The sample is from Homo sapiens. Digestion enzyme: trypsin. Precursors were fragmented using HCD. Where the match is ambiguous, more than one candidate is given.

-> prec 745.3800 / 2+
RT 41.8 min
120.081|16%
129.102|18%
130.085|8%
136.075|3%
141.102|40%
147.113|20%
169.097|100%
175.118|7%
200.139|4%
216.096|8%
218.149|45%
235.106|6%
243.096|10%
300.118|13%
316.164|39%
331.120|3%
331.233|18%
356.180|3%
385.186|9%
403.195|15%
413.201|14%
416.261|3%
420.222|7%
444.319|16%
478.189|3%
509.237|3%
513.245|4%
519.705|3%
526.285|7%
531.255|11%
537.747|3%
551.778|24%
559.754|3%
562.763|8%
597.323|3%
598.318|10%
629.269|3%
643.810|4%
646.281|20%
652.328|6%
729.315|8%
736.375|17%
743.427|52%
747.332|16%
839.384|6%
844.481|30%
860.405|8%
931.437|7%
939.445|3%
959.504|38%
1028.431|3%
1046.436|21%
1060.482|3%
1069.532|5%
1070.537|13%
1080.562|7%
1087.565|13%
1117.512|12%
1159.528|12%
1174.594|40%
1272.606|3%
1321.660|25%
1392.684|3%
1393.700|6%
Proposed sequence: PAFSQDTPSDIIAK
Estimated probability: 0.99
Mods: none | Chemical formula: C66H104N16O23 | Monoisotopic mass: 1488.7460 Da | Error: -0.4 ppm | Intensity explained: 83% | Bond coverage: 11 of 13 | Protein's organism: Homo sapiens | Observed mass: 1488.745 Da
Assignments: {"147.113": "y1", "218.149": "y2", "331.233": "y3", "444.319": "y4", "743.427": "y7", "844.481": "y8", "959.504": "y9", "1087.565": "y10", "1174.594": "y11", "1321.660": "y12", "1392.684": "y13", "169.097": "b2", "316.164": "b3", "403.195": "b4", "531.255": "b5", "646.281": "b6", "747.332": "b7", "1046.436": "b10", "1159.528": "b11", "1272.606": "b12", "129.102": "y1-H2O", "130.085": "y1-NH3", "200.139": "y2-H2O", "1070.537": "y10-NH3", "652.328": "y12-H2O++", "385.186": "b4-H2O", "513.245": "b5-H2O", "729.315": "b7-H2O", "1028.431": "b10-H2O", "141.102": "a2", "736.375": "p-H2O++", "216.096": "int SQ", "235.106": "int FS", "300.118": "int PSD", "413.201": "int PSDI", "478.189": "int FSQD", "526.285": "int PSDII", "597.323": "int PSDIIA", "120.081": "imm(F)"}